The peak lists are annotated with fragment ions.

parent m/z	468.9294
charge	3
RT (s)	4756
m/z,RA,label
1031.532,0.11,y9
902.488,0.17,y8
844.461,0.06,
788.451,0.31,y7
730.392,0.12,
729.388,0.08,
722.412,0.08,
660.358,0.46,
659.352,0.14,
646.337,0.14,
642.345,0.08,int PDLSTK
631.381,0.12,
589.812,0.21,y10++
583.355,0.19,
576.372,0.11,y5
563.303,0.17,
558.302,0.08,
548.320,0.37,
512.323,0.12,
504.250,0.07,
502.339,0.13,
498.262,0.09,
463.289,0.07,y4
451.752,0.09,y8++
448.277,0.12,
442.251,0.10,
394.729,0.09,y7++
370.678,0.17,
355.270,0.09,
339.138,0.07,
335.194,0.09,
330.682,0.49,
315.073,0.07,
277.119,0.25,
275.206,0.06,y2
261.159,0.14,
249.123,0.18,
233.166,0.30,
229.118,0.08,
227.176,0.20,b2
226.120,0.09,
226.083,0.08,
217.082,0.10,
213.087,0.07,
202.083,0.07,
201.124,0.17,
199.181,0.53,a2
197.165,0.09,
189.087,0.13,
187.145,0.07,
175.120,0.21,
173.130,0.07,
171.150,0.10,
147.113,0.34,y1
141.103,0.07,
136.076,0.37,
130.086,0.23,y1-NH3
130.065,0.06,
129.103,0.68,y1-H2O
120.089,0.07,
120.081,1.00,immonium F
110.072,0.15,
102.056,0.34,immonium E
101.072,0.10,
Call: ILFENPDLSTKK
Confidence: strong
Competing matches: KILFENPDLSTK - very weak
Elemental formula: C64H105N15O20
Calculated monoisotopic mass: 1403.7660 Da
Intensity explained: 41%
Cleavages seen: 8 of 11
Protein: 26S proteasome regulatory subunit 4 homolog (RPT2, P40327)
Precursor neutral mass: 1403.766 Da

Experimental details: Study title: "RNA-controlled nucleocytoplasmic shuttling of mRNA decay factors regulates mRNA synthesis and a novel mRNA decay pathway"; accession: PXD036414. Species of origin: Saccharomyces cerevisiae. Sample details: treatment: anti-FLAG pull-down (bait Xrn1-FLAG); extract: SDS-PAGE in-gel tryptic digest. Digestion protease: trypsin. Instrument = Q Exactive; fragmentation = HCD.